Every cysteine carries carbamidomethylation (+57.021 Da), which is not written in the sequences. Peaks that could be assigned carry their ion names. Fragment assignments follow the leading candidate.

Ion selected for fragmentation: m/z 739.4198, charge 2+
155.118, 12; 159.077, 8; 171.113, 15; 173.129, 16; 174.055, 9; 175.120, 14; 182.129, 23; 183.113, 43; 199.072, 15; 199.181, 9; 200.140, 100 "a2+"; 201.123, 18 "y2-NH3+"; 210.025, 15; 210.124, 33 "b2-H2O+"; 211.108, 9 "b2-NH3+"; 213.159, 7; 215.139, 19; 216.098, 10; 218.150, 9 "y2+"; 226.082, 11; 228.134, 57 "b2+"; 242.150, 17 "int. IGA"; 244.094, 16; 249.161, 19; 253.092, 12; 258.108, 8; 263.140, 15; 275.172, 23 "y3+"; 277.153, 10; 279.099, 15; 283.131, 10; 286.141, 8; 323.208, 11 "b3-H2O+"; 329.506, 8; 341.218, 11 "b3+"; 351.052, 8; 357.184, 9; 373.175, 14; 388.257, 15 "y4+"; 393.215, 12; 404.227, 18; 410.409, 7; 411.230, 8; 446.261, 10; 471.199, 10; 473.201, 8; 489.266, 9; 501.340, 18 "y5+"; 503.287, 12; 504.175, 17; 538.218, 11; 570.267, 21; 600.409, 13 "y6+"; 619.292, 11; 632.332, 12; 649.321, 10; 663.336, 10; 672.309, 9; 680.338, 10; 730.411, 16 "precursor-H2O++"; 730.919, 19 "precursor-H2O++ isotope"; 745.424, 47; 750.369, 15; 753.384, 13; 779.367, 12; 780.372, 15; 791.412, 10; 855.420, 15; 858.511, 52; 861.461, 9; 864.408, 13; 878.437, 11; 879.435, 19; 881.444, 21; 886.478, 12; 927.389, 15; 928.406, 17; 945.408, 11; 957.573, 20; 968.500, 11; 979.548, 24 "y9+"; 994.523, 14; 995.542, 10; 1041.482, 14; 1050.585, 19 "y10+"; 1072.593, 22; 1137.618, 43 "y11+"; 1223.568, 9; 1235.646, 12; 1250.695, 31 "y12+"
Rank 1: QVISADTYVLIGAK, very strong, 99%
Modifications: none
Molecular formula: C67H112N16O21
Theoretical neutral mass: 1476.8188 Da
Precursor error: +4.2 ppm
Observed mass: 1476.825 Da
Order not shown by the fragments: Q1-V2, D6-Y8, A13-K14

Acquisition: The sample: organism: Plasmodium falciparum; strain: NF54; extract: streptavidin pull-down of biotinylated proteins; method: nanoLC-MS/MS Orbitrap Exploris 480 DDA positive mode. Peptides were generated by digestion with trypsin. For these spectra the fragmentation method was HCD.